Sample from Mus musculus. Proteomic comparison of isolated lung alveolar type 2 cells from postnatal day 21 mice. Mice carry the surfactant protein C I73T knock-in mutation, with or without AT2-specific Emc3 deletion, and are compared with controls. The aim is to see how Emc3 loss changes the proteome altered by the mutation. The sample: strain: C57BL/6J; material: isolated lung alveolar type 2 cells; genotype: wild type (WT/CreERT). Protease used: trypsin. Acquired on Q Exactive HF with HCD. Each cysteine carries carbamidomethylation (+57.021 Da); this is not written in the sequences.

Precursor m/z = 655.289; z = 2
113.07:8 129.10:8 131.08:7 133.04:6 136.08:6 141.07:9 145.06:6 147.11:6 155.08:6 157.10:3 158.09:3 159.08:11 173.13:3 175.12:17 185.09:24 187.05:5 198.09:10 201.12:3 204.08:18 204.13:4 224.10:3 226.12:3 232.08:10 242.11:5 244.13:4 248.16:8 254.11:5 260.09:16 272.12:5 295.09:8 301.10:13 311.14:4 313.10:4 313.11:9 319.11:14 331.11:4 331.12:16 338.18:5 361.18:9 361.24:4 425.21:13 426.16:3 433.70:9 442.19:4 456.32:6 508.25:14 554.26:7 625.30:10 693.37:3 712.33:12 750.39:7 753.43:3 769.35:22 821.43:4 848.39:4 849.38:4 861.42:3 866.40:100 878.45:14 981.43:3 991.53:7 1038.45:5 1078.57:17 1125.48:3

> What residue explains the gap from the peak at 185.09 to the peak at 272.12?
The spacing of 87.03 matches serine (S), whose residue mass is 87.03.

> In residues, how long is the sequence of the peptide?
13 residues.

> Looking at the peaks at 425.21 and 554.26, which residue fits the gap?
A residue mass of 129.04, that of glutamate (E), matches the observed gap of 129.05.

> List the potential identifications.
[Acetyl]-AASGDPGSAESYR (0.99)

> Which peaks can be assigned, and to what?
y1 175.12
y2 338.18
y3 425.21
y4 554.26
y5 625.30
y6 712.33
y7 769.35
y8 866.40
y8 2+ 433.70
y9 981.43
y10 1038.45
y11 1125.48
b2 185.09
b3 272.12
y1-NH3 158.09
y8-H2O 848.39
y8-NH3 849.38
b3-H2O 254.11
b4-H2O 311.14
b5-H2O 426.16
a2 157.10
a3 244.13
int AS-CO 131.08
int AS-H2O 141.07
int SG 145.06
int PG 155.08
int AS 159.08
int PGS-H2O 224.10
int PGS 242.11
int SGD 260.09
int ASGD 331.12
int PGSAE 442.19
imm(Y) 136.08

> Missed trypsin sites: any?
No.

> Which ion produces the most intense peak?
It is y8 at m/z 866.40: the last 8 residues (PGSAESYR), charge 1+.